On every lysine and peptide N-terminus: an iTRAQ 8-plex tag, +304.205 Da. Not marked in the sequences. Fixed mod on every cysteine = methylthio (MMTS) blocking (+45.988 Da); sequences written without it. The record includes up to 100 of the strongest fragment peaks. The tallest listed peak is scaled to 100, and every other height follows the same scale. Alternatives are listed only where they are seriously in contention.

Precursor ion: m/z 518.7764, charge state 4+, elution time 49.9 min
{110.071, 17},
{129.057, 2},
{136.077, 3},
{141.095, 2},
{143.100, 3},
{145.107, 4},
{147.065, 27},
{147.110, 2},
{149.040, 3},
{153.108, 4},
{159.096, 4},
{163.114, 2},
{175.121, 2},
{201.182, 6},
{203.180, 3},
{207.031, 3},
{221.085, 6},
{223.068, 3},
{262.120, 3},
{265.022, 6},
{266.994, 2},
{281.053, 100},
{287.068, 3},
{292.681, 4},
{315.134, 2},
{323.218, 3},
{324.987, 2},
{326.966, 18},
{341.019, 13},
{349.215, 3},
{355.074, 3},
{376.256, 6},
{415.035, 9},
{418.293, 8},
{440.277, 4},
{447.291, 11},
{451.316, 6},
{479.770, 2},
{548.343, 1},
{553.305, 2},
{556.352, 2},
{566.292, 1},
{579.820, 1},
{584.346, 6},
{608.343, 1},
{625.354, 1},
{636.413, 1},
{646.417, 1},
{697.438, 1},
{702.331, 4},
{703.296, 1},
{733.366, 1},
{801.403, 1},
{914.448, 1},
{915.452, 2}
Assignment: AAHIFNEALVCHQIR
Assignment confidence: near certain
Molecular formula: C84[13C]7H146N27[15N]O23S2
Monoisotopic mass: 2071.0762 Da
Matched intensity: 19%
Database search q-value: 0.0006
From protein: Unconventional myosin-Ib (MYO1B, O43795)
Observed mass: 2071.076 Da
Stretches of unproven order: F5-N6, E7-A8, C11-I14
What each peak is: 110.07 -> immonium H, 175.12 -> y1, 292.68 -> b3++, 349.22 -> b4++, 376.26 -> b1, 447.29 -> b2, 479.77 -> b6++, 556.35 -> a3, 566.29 -> y14+++, 579.82 -> b8++, 584.35 -> b3, 697.44 -> b4, 702.33 -> y5, 801.40 -> y6

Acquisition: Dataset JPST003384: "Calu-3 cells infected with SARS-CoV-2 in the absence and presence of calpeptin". The sample was obtained from Homo sapiens. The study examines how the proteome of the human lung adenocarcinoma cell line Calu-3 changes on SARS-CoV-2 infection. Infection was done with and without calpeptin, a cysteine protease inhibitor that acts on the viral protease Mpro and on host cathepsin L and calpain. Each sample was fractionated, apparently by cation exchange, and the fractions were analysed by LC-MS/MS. Experimental condition: strain: Calu-3; material: cells. Proteins were digested with trypsin. Note that the instrument was TripleTOF 5600.